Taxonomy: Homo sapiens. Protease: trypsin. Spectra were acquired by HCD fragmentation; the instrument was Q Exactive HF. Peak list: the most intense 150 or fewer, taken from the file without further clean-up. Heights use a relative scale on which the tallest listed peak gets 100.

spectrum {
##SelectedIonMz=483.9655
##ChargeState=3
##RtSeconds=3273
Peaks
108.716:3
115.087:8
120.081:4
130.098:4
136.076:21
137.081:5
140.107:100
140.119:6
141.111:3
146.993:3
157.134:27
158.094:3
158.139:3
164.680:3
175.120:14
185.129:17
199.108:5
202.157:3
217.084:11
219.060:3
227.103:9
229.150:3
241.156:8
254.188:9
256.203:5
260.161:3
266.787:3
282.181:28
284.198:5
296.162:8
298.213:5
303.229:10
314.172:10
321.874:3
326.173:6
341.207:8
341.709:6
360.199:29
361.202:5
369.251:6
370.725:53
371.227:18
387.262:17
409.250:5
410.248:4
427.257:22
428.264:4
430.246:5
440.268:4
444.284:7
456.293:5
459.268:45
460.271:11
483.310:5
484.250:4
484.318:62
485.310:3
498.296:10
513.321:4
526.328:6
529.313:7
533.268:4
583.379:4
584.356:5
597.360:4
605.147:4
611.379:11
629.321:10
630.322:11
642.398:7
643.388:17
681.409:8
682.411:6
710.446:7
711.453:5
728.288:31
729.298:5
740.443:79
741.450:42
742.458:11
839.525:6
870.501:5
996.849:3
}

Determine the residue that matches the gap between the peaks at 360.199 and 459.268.
That is a gap of 99.069, so it matches valine (V) (residue mass 99.068).

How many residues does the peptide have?
A total of 12 residues.

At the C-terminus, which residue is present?
R, arginine.

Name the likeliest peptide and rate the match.
LALEK(prop)VPK(prop)VGQR
Confidence: good, 90%

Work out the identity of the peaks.
740.443: y6
370.725: y6^2
459.268: y4
741.450: y6+i
360.199: y3
282.181: int PK(prop)
157.134: a2
427.257: b4
371.227: y6^2+i
643.388: y5
185.129: b2
175.120: y1
742.458: y6+2i
460.271: y4+i
611.379: b5
314.172: int EK(prop)
498.296: int ALEK(prop)
254.188: int PK(prop)-28
296.162: int EK(prop)-18
710.446: b6
526.328: int LEK(prop)V
409.250: b4-18
256.203: int K(prop)V-28
298.213: b3
284.198: int K(prop)V
361.202: y3+i
711.453: b6+i
583.379: a5
428.264: b4+i
158.139: a2+i
158.094: y1-17

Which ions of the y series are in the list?
y1, y3, y4, y5 and y6.

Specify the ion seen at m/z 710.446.
The peak at m/z 710.446 is the ion b6, which here means the first 6 residues (LALEKV), charge 1+.